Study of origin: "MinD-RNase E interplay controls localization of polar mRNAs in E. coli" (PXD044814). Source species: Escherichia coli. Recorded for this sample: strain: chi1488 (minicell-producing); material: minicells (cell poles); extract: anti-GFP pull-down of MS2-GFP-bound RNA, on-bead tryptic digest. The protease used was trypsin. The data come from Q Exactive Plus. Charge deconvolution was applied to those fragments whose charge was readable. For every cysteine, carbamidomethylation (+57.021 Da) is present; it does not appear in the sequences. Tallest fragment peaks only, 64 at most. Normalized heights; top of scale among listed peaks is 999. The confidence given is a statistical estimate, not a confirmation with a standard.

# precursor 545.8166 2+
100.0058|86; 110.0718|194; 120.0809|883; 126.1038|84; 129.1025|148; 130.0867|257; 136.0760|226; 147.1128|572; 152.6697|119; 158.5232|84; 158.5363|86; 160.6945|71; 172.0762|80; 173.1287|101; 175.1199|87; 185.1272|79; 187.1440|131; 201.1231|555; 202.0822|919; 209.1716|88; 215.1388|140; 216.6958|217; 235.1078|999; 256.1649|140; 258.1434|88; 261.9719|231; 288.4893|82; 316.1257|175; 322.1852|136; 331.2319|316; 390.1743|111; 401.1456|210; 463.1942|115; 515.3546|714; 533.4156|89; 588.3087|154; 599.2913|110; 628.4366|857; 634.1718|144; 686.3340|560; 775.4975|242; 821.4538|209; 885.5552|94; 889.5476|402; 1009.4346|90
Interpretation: SNNFIALALK (prob. 99%)
Elemental formula: C50H83N13O14
Bonds covered: 6 of 9
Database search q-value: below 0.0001
Protein: Uncharacterized protein YjeJ (yjeJ, P39279)
Residues: 16-25
Organism: Escherichia coli
Observed mass: 1089.619 Da
Fragment ions: 202.0822 [b2], 120.0809 [imm(F)], 628.4366 [y6], 515.3546 [y5], 147.1128 [y1], 889.5476 [y8], 331.2319 [y3], 130.0867 [y1-17], 775.4975 [y7], 316.1257 [b3], 129.1025 [y1-18], 256.1649 [ALA internal], 463.1942 [b4], 185.1272 [IA internal]